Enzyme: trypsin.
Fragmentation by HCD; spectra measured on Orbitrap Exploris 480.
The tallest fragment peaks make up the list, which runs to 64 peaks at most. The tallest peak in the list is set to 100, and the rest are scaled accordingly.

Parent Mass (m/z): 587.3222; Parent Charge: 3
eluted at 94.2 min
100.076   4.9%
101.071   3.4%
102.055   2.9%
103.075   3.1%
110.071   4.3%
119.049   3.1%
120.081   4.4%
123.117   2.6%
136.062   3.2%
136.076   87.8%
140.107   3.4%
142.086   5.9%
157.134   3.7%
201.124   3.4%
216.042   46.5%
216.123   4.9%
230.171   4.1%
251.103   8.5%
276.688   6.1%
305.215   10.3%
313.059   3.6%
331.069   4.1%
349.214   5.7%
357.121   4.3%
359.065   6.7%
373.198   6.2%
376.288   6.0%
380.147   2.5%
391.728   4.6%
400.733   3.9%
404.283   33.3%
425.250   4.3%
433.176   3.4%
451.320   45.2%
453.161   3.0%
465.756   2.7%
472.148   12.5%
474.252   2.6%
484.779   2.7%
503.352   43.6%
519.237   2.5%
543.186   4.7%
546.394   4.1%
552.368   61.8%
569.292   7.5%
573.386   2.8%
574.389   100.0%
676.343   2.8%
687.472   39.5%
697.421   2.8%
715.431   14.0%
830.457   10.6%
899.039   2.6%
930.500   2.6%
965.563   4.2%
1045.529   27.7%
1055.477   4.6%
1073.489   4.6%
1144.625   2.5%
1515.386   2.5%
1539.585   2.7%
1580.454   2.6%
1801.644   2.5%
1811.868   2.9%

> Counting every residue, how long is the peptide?
Residue count: 9.

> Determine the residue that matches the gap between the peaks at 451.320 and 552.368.
The gap is 101.048, which matches threonine (T), residue mass 101.048.

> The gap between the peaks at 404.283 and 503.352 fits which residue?
Observed 99.069, residue mass 99.068, matched to valine (V).

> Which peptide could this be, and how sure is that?
(+304.21)-VVAIY(+79.97)DYTK(+304.21)
Assignment confidence: confident

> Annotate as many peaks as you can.
451.32 [y1] | 552.37 [y2] | 276.69 [y2^2] | 715.43 [y3] | 830.46 [y4] | 1073.49 [y5] | 404.28 [b1] | 503.35 [b2] | 574.39 [b3] | 687.47 [b4] | 930.50 [b5] | 1045.53 [b6] | 697.42 [y3-H2O] | 349.21 [y3-H2O^2] | 1055.48 [y5-H2O] | 376.29 [a1] | 546.39 [a3] | 331.07 [internal Y(+79.97)D-CO] | 357.12 [internal IY(+79.97)] | 359.07 [internal Y(+79.97)D] | 380.15 [internal DYT] | 472.15 [internal IY(+79.97)D] | 543.19 [internal AIY(+79.97)D] | 136.08 [Y immonium] | 216.04 [Y(ph) immonium] | 305.22 [intact tag]

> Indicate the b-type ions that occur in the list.
b1, b2, b3, b4, b5 and b6.

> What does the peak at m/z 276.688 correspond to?
m/z 276.688 is due to y2^2, that is, the last 2 residues (TK), charge 2+.

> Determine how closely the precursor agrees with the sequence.
That is an error of -0.4 ppm, since the calculated m/z is 587.3224.